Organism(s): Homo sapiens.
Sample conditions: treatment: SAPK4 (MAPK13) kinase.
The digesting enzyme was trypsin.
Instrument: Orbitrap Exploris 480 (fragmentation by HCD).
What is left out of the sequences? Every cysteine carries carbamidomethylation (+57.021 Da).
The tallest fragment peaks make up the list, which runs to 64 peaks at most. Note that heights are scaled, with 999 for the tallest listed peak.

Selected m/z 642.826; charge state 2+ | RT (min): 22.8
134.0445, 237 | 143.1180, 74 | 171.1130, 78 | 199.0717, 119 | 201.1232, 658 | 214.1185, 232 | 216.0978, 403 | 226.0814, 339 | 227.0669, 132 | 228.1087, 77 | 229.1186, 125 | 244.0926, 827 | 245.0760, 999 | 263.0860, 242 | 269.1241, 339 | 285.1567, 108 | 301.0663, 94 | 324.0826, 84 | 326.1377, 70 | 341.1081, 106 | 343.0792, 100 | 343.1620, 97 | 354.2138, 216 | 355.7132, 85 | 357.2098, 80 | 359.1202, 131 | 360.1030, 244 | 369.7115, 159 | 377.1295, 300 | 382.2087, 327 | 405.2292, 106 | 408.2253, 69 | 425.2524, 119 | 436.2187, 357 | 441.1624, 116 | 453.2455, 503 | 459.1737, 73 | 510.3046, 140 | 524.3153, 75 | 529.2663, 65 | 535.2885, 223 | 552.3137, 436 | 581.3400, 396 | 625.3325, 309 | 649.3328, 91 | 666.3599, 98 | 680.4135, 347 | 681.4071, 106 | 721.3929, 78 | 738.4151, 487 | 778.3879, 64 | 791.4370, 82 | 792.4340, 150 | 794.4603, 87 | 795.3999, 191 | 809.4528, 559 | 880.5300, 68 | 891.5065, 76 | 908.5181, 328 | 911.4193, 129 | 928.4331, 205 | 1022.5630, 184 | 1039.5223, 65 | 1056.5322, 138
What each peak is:
y1	134.0445
y2	263.0860
y3	377.1295
y9	928.4331
y10	1056.5322
b2	229.1186
b3	357.2098
b6	625.3325
b7	738.4151
b7²⁺	369.7115
b8	809.4528
b8²⁺	405.2292
b9	908.5181
b10	1022.5630
y2-H2O	245.0760
y3-H2O	359.1202
y3-NH3	360.1030
y4-NH3	459.1737
y9-NH3	911.4193
b7-NH3	721.3929
b8-H2O	791.4370
b8-NH3	792.4340
a2	201.1232
a9	880.5300
internal AV-CO	143.1180
internal AV	171.1130
internal VN	214.1185
internal NE-CO	216.0978
internal NE-H2O	226.0814
internal NE	244.0926
internal PGN	269.1241
internal GNL	285.1567
internal VNE	343.1620
internal PGNL	382.2087
internal PGNLA	453.2455
internal PGNLAV	552.3137
Peptide candidates:
- DLKPGNLAVNED | 99%
PTMs: none | Molecular formula: C54H89N15O21 | Theoretical neutral mass: 1283.6357 Da | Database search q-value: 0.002 | Observed mass: 1283.637 Da